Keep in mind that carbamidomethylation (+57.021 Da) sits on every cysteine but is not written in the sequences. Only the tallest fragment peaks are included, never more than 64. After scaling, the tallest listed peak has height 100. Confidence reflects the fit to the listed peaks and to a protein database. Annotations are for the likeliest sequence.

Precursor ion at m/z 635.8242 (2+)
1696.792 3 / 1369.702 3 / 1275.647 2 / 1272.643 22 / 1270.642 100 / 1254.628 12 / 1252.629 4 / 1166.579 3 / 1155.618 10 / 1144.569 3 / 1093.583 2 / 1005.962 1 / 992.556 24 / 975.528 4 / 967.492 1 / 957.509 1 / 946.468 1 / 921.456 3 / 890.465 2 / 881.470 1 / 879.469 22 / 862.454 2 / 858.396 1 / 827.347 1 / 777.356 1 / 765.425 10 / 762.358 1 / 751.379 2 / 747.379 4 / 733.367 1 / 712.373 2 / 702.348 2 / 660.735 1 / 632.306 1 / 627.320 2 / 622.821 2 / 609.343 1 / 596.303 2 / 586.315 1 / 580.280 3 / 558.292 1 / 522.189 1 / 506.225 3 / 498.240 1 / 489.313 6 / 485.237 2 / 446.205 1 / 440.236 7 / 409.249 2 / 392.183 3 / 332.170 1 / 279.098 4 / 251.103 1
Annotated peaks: 1270.642 precursor; 992.556 y8; 879.469 y7; 1155.618 y9; 765.425 y6; 440.236 y7 2+; 489.313 y4; 975.528 y8-NH3; 279.098 b2; 392.183 b3; 506.225 b4; 251.103 a2
Candidate: DYINEFSVRK (prob. 99%)
Mods: none
Formula: C57H87N15O18
Monoisotopic mass: 1269.6354 Da
Precursor error: -1.2 ppm
Share of listed intensity explained: 65%
Cleavages seen: 5 of 9
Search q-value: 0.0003
Species: Homo sapiens
Precursor neutral mass: 1269.634 Da
Specificity: one end was not made by the enzyme

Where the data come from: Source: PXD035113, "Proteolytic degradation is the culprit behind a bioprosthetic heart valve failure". Species sampled: Homo sapiens. Digested with trypsin. Instrument for these spectra: maXis.